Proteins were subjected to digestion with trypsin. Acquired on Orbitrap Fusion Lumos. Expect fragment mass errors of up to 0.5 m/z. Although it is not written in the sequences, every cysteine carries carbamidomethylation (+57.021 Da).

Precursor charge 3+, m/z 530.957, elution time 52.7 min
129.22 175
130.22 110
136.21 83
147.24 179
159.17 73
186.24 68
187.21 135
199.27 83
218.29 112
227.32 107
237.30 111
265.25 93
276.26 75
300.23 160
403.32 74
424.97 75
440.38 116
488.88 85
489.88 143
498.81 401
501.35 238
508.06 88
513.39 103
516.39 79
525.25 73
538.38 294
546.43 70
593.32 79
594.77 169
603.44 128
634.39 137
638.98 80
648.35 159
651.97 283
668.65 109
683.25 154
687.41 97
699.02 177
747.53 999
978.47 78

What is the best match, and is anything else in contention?
- PPEERPAAGAVINAAK (confidence 99%)

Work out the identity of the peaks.
747.53 (y15++), 498.81 (y15+++), 538.38 (b11++), 651.97 (b13++), 147.24 (y1), 699.02 (y14++), 594.77 (b12++), 634.39 (y13++), 218.29 (y2), 227.32 (b4++), 687.41 (b14++), 488.88 (b10++), 516.39 (y5), 424.97 (b8++), 403.32 (y4), 525.25 (p-H2O+++)

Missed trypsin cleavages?
Zero.

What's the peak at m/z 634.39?
At m/z 634.39: y13++, corresponding to the last 13 residues (ERPAAGAVINAAK), charge 2+.

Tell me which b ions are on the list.
b4, b8, b10, b11, b12, b13 and b14.

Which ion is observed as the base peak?
Peak at m/z 747.53, assigned y15++: the last 15 residues (PEERPAAGAVINAAK), charge 2+.